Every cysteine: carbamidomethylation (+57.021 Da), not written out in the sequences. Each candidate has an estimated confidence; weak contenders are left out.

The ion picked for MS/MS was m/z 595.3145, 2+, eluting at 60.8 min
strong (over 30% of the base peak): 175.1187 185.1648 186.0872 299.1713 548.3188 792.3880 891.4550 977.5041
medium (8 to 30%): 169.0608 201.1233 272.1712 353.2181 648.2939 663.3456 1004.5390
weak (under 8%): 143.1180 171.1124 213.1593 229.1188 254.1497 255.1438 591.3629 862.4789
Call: ANLVEDYLPR
Conf.: near certain
Competing matches: n/a
Formula: C53H84N14O17 | Calculated monoisotopic mass: 1188.6139 Da | Bonds covered: 7 of 9 | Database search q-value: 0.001 | Residues the ladder does not order: A1-N2, Y7-L8
Identified fragments:
175.1187,y1
272.1712,y2
548.3188,y4
663.3456,y5
792.3880,y6
891.4550,y7
1004.5390,y8
186.0872,b2
299.1713,b3
255.1438,y2-NH3
169.0608,b2-NH3
185.1648,internal LV-CO
201.1233,internal VE-CO
213.1593,internal LV
229.1188,internal VE

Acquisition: The proteins underwent trypsin digestion. The data come from Q Exactive HF.